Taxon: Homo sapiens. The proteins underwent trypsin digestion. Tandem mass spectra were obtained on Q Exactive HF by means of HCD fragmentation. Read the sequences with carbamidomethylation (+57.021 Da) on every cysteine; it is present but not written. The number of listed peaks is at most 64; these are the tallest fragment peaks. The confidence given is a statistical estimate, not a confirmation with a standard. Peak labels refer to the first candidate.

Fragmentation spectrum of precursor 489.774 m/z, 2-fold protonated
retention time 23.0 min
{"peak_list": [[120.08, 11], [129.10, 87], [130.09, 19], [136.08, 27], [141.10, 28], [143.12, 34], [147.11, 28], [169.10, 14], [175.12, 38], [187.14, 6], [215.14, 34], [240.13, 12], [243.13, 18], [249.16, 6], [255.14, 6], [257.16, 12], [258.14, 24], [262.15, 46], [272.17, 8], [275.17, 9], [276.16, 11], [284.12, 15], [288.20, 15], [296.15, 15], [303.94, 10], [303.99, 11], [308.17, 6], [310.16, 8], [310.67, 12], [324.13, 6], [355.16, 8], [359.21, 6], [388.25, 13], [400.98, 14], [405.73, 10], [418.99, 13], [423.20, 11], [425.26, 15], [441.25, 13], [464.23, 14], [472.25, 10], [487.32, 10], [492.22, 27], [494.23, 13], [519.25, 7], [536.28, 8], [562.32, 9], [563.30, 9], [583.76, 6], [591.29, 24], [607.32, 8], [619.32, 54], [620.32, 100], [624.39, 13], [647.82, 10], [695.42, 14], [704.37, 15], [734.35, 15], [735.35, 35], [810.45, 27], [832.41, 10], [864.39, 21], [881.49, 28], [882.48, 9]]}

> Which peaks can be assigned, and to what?
y1-H2O 129.10
y1-NH3 130.09
a2 141.10
y1 147.11
b2 169.10
y2-H2O 257.16
y2-NH3 258.14
y2 275.17
b3 284.12
b6^2 296.15
internal-AHV 308.17
internal-DAH 324.13
b4 355.16
y3 388.25
y7^2 405.73
internal-DAHV 423.20
y8^2 441.25
a5 464.23
y4 487.32
b5 492.22
b6 591.29
y5 624.39
y6 695.42
b7 704.37
y7 810.45
y8 881.49

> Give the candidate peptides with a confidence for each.
PADAHVLQK [0.99]

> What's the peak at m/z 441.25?
That's y8^2 at m/z 441.25, in other words the last 8 residues (ADAHVLQK), charge 2+.

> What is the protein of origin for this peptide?
N-alpha-acetyltransferase 50 (NAA50, Q9GZZ1), residues 144 to 152.

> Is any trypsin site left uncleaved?
There are none.

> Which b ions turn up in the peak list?
b2, b3, b4, b5, b6 and b7.